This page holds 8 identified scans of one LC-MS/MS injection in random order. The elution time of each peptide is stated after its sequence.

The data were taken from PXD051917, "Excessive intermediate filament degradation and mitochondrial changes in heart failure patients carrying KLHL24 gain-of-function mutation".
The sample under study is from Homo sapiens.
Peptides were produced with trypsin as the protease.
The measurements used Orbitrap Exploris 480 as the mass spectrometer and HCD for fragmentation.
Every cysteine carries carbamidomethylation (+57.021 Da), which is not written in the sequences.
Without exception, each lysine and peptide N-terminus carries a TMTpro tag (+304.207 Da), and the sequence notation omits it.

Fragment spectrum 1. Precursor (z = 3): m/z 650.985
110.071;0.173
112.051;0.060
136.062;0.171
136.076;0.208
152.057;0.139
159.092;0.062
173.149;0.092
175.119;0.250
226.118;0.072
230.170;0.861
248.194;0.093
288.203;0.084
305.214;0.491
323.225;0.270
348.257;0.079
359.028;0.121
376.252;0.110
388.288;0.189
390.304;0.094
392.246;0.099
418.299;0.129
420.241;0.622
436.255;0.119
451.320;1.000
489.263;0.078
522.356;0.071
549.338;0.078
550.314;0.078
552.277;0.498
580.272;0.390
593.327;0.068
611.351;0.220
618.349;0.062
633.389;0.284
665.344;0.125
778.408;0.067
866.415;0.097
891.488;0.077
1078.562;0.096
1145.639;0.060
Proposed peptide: SSADSNMDDICK [99%]
What each peak is:
305.214,tag ion
392.246,b1
451.320,y1
550.314,b3
611.351,y2
665.344,b4
866.415,b6
RT: 72.2 min

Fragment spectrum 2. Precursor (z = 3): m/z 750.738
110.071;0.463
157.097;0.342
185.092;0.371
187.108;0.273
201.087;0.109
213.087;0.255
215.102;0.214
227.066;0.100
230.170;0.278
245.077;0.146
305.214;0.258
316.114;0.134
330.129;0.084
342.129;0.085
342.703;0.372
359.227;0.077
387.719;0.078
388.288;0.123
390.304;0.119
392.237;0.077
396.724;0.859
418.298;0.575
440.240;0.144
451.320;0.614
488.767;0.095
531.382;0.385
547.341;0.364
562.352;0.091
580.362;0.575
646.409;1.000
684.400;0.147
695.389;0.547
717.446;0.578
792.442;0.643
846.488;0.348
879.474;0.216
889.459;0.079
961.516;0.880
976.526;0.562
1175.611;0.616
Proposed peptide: LLDAEDVDVPSPDEK [99%]
What each peak is:
157.097,internal-PS-CO
185.092,internal-PS
187.108,internal-DV-CO
201.087,internal-AE
213.087,internal-PD
215.102,internal-DV
227.066,internal-ED-H2O
245.077,internal-ED
305.214,tag ion
316.114,internal-DAE
330.129,internal-DVD
342.129,internal-PDE
387.719,y4-H2O++
390.304,a1
396.724,y4++
418.298,b1
440.240,y5++
451.320,y1
488.767,y6++
531.382,b2
562.352,y2-H2O
580.362,y2
646.409,b3
695.389,y3
717.446,b4
792.442,y4
846.488,b5
879.474,y5
961.516,b6
976.526,y6
1175.611,b8
RT: 103.5 min

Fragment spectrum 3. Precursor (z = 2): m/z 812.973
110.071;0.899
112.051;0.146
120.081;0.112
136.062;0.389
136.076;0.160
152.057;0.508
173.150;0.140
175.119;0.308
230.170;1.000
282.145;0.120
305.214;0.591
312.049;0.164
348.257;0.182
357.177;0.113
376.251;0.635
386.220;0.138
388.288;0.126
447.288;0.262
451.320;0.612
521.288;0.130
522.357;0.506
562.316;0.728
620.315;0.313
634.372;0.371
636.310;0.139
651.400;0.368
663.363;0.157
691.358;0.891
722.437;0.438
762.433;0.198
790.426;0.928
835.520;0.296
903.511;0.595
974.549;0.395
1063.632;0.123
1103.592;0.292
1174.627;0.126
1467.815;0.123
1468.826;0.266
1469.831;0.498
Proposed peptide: AADEVLAEAK [99%]
What each peak is:
305.214,tag ion
348.257,a1
376.251,b1
447.288,b2
451.320,y1
522.357,y2
562.316,b3
634.372,y3-NH3
651.400,y3
663.363,a4
691.358,b4
722.437,y4
762.433,a5
790.426,b5
835.520,y5
903.511,b6
974.549,b7
1063.632,y7
1103.592,b8
1174.627,b9
RT: 88.5 min

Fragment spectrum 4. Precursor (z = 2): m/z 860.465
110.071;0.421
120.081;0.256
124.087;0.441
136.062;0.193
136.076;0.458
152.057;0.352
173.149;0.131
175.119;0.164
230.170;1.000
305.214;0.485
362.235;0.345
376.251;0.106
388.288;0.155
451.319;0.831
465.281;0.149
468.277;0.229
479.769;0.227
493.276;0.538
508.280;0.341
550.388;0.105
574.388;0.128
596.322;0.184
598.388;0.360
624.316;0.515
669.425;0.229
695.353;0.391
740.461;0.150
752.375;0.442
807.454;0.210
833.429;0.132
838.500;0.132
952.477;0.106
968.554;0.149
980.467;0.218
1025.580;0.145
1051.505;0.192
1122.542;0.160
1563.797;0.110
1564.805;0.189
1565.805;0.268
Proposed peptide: GMMAGPMAAFK [99%]
What each peak is:
120.081,imm. F
305.214,tag ion
362.235,b1
451.319,y1
465.281,a2
493.276,b2
596.322,a3
598.388,y2
624.316,b3
669.425,y3
695.353,b4
740.461,y4
752.375,b5
952.477,a7
968.554,y6
980.467,b7
1025.580,y7
1051.505,b8
1122.542,b9
RT: 108.1 min

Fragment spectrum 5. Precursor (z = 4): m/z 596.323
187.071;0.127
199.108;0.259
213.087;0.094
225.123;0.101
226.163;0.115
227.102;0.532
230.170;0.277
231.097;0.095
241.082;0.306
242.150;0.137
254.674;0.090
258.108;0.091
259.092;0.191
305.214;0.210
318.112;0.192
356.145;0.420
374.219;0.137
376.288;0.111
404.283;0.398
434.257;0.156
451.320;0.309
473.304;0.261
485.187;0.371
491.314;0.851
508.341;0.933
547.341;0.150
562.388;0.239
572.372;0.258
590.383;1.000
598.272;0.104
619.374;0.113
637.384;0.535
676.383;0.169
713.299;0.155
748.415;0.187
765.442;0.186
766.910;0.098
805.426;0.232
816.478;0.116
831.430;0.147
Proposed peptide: VSVPEEELDAMLQEGK [99%]
What each peak is:
187.071,internal-DA
199.108,internal-PE-CO
226.163,y1++
227.102,internal-PE
231.097,internal-EE-CO
241.082,internal-EE-H2O
242.150,internal-LQ
254.674,y2++
258.108,internal-QE
259.092,internal-EE
305.214,tag ion
318.112,internal-DAM
356.145,internal-PEE
374.219,y4-H2O++
376.288,a1
404.283,b1
451.320,y1
473.304,b2-H2O
485.187,internal-PEEE
491.314,b2
508.341,y2
562.388,a3
572.372,b3-H2O
590.383,b3
598.272,internal-PEEEL
619.374,y3-H2O
637.384,y3
713.299,internal-PEEELD
748.415,y4-NH3
765.442,y4
816.478,b5
RT: 121.5 min

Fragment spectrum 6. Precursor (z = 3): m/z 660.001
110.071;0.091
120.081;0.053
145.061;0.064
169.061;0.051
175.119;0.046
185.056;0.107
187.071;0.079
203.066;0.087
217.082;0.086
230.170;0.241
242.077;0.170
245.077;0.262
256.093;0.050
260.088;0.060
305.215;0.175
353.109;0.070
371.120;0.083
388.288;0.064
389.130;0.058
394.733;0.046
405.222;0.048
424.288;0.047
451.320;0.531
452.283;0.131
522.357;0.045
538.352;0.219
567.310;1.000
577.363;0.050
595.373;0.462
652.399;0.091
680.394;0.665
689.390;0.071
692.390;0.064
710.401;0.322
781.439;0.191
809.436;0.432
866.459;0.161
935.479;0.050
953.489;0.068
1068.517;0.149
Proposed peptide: FDIEGSDEADGSK [99%]
What each peak is:
120.081,imm. F
145.061,internal-GS
169.061,internal-EG-H2O
185.056,internal-SD-H2O
187.071,internal-EG
203.066,internal-SD
217.082,internal-DE-CO
242.077,internal-GSD-H2O
245.077,internal-DE
260.088,internal-GSD
305.215,tag ion
389.130,internal-EGSD
424.288,a1
451.320,y1
452.283,b1
538.352,y2
567.310,b2
577.363,y3-H2O
595.373,y3
652.399,a3
680.394,b3
692.390,y4-H2O
710.401,y4
781.439,y5
809.436,b4
866.459,b5
935.479,b6-H2O
953.489,b6
1068.517,b7
RT: 85.9 min

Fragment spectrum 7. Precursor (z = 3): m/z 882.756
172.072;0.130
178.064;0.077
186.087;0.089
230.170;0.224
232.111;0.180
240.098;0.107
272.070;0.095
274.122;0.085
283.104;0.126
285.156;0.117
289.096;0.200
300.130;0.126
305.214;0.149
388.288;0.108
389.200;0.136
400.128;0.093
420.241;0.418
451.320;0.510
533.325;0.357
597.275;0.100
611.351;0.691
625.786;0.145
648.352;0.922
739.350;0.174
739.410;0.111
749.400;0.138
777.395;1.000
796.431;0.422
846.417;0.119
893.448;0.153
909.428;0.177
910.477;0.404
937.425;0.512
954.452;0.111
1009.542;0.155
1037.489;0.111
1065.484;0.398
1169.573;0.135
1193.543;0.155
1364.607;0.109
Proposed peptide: DIDECQQGNLCVNGQCK [99%]
What each peak is:
172.072,internal-GN
186.087,internal-QG
274.122,internal-LC
285.156,internal-GNL
289.096,internal-CQ
300.130,internal-QGN
305.214,tag ion
420.241,b1
451.320,y1
533.325,b2
611.351,y2
648.352,b3
739.410,y3
749.400,a4
777.395,b4
796.431,y4
893.448,y5-NH3
909.428,a5
910.477,y5
937.425,b5
1009.542,y6
1037.489,a6
1065.484,b6
1169.573,y7
1193.543,b7
1364.607,b9
RT: 75.7 min

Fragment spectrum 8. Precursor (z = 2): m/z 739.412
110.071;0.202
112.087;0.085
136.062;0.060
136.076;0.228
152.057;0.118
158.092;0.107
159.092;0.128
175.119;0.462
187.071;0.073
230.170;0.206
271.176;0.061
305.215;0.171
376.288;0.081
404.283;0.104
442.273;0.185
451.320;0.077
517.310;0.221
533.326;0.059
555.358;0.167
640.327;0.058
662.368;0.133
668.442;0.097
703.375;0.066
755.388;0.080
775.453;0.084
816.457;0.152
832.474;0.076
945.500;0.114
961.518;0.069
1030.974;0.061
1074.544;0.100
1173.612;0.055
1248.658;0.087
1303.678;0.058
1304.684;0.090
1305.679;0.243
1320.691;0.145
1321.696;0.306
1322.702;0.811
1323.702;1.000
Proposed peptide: VEELGEASALR [99%]
What each peak is:
112.087,imm. R-NH3
158.092,y1-NH3
175.119,y1
271.176,y2-NH3
305.215,tag ion
376.288,a1
404.283,b1
517.310,y5
533.326,b2
662.368,b3
703.375,y7
775.453,b4
816.457,y8
832.474,b5
945.500,y9
961.518,b6
1074.544,y10
RT: 85.7 min